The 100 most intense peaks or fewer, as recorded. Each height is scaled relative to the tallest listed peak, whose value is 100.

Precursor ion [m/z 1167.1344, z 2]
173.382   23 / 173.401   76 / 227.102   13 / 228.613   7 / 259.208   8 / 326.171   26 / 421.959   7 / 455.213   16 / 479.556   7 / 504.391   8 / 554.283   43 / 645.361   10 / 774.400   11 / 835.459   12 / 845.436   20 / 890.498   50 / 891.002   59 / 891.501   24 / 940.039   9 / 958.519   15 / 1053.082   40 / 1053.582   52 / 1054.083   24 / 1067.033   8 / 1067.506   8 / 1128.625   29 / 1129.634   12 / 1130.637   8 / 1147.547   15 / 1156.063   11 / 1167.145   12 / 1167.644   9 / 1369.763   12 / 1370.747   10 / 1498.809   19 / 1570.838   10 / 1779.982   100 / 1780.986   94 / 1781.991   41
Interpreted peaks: y6 645.361 | y7 +E 774.400 | y8 +A 845.436 | y9 +L 958.519 | y11 +GL 1128.625 | y13 +QI 1369.763 | y14 +E 1498.809 | y17 +PLA 1779.982 | y17^2 890.498 | y18^2 +V 940.039 | y20^2 +PE 1053.082 | b3 +IDP 326.171 | b4 +E 455.213 | b5 +V 554.283 | b8 +PLA 835.459 | internal PE 227.102 | y17^2+i 891.002 | y17^2+2i 891.501 | y20^2+i 1053.582 | y20^2+2i 1054.083 | y11+i 1129.634 | y11+2i 1130.637 | y17+i 1780.986 | y17+2i 1781.991
Candidate sequences:
#1 IDPEVPLAEQIGLLAELQAEGK (confidence 0.99)
Mods: none
Chemical formula: C104H173N25O35
Explained intensity: 77%
Backbone bonds with an ion: 11 of 21
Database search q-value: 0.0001
From protein: Putative oxidoreductase YdbC (ydbC1, A0A0D8FVS5)
Position in protein: 132-153
Taxon: Ferrimicrobium acidiphilum
Precursor neutral mass: 2332.254 Da
Order taken from the database: I1-D2, P6-A8, Q10-I11, G12-L13, L17-K22

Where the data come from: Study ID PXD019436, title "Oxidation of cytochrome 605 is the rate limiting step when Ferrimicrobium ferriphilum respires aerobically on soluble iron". This sample is of Ferrimicrobium acidiphilum DSM 19497 origin. Conditions of this sample: run type: fraction series; strain: DSM 19497; material: cells; fraction: basic reverse phase fraction 11. Proteins were proteolysed with trypsin. The instrument in this experiment was Orbitrap Fusion; ions were fragmented by HCD.